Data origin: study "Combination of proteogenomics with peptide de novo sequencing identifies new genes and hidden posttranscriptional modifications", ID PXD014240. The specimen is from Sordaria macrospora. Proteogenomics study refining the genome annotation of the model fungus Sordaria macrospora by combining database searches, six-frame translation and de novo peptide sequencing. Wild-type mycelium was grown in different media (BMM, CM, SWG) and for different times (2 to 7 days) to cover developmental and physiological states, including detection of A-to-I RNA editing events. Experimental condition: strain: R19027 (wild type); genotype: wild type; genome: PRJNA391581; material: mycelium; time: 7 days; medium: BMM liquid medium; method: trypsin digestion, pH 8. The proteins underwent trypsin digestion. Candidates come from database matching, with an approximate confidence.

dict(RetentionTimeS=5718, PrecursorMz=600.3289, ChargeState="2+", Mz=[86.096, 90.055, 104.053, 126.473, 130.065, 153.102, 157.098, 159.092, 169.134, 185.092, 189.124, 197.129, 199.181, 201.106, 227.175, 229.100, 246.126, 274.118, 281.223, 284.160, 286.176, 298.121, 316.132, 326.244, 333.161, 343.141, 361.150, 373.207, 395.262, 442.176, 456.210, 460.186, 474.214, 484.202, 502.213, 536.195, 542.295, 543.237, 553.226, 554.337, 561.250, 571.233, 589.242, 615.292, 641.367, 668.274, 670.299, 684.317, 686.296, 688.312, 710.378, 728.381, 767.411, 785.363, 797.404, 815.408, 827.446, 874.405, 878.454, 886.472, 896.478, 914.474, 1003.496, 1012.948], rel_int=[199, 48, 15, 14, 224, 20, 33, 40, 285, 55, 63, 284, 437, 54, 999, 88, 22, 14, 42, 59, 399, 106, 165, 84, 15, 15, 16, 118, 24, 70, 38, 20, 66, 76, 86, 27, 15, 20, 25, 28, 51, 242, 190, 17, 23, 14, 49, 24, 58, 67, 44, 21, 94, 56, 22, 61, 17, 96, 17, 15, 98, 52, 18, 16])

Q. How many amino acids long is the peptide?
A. The peptide is 11 residues long.

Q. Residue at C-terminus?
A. The residue is alanine (A).

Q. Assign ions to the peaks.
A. 90.055 y1 | 189.124 y2 | 286.176 y3 | 373.207 y4 | 874.405 y8 | 227.175 b2 | 326.244 b3 | 554.337 b5 | 641.367 b6 | 827.446 b7 | 914.474 b8 | 199.181 a2 | 157.098 int. SP-CO | 169.134 int. VP-CO | 185.092 int. SP | 197.129 int. VP | 201.106 int. PM-CO | 229.100 int. PM | 274.118 int. SW | 284.160 int. SPV | 298.121 int. PMS-H2O | 316.132 int. PMS | 343.141 int. SWS-H2O | 361.150 int. SWS | 502.213 int. PMSW | 589.242 int. PMSWS | 686.296 int. PMSWSP | 86.096 immonium L/I | 104.053 immonium M | 159.092 immonium W

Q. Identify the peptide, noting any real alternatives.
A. ILVPMSWSPVA
Match probability: 99%

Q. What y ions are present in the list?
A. y1, y2, y3, y4 and y8.

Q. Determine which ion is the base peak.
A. That's b2 at m/z 227.175, in other words the first 2 residues (IL), charge 1+.